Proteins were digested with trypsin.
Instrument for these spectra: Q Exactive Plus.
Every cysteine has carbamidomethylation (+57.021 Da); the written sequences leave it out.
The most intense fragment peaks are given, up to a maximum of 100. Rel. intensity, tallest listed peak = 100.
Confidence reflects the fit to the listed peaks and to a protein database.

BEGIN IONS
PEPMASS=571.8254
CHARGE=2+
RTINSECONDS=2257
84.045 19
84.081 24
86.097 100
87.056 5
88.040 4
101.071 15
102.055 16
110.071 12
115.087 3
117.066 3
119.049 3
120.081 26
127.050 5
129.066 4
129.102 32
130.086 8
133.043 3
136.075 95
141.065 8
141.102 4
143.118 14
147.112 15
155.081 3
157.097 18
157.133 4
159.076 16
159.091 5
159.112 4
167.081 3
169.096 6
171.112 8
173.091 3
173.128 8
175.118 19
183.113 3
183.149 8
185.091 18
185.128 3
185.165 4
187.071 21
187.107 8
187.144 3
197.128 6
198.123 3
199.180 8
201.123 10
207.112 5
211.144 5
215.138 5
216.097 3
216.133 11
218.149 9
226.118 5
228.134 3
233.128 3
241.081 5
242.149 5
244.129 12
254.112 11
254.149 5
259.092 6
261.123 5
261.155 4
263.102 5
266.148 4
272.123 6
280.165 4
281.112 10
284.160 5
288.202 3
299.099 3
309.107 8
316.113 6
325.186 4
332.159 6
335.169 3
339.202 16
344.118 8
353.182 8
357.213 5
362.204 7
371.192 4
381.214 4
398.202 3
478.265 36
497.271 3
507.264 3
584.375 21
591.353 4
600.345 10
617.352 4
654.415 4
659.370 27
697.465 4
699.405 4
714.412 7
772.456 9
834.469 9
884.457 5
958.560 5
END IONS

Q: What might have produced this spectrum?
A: SPSVLPSITNK 99%

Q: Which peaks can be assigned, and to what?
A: {"84.081": "imm. K-NH3", "86.097": "imm. L/I", "87.056": "imm. N", "129.102": "y1-H2O", "130.086": "y1-NH3", "147.112": "y1", "157.097": "a2", "167.081": "b2-H2O", "185.091": "b2", "244.129": "a3", "254.112": "b3-H2O", "261.155": "y2", "266.148": "internal PSV-H2O", "272.123": "b3", "284.160": "internal PSV", "353.182": "b4-H2O", "362.204": "y3", "371.192": "b4", "659.370": "y6", "772.456": "y7", "958.560": "y9"}